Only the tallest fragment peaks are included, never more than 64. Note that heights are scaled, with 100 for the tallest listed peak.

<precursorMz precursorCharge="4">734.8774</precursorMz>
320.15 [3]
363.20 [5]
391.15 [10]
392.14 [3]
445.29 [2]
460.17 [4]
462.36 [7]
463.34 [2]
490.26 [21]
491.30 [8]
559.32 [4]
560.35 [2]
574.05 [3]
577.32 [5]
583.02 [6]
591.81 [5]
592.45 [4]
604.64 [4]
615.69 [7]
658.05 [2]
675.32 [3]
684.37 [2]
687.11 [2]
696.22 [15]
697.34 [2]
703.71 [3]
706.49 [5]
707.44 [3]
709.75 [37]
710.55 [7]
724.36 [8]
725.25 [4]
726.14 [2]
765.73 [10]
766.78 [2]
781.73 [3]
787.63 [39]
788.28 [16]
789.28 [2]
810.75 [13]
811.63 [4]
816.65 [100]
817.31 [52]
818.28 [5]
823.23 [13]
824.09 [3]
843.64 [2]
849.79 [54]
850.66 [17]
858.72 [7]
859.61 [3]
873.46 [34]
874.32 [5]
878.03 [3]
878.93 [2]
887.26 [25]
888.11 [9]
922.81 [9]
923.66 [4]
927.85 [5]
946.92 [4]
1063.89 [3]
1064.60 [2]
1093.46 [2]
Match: VGYAVSFSPGQAGADGTYGHVAIVEEVKK
Estimated confidence: firm
Close rivals: none in contention
Modifications: none; Theoretical neutral mass: 2935.4716 Da; Precursor error: +3.0 ppm; Bond coverage: 10 of 28; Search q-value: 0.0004; Measured neutral mass: 2935.480 Da; Residues the ladder does not order: V1-Y3, P9-Q11, G13-A14, G16-K29
Peaks accounted for: 320.15: b3 | 391.15: b4 | 392.14: b4 M+1 | 490.26: b5 | 491.30: b5 M+1 | 559.32: b6-H2O | 577.32: b6 | 709.75: y21+++ | 724.36: b7 | 725.25: b7 M+1 | 765.73: y14++ | 787.63: y23+++ | 816.65: y24+++ | 823.23: y15++ | 849.79: y25+++ | 873.46: y26+++ | 887.26: y17++ | 922.81: y18++ | 1093.46: b11

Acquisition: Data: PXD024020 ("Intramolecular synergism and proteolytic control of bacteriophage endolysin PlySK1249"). Species listed for the study: Streptococcus agalactiae FSL S3-026 and Streptococcus dysgalactiae subsp. equisimilis SK1249. The protease here was trypsin. Fragments were measured at unit resolution, so match them within 0.5 m/z.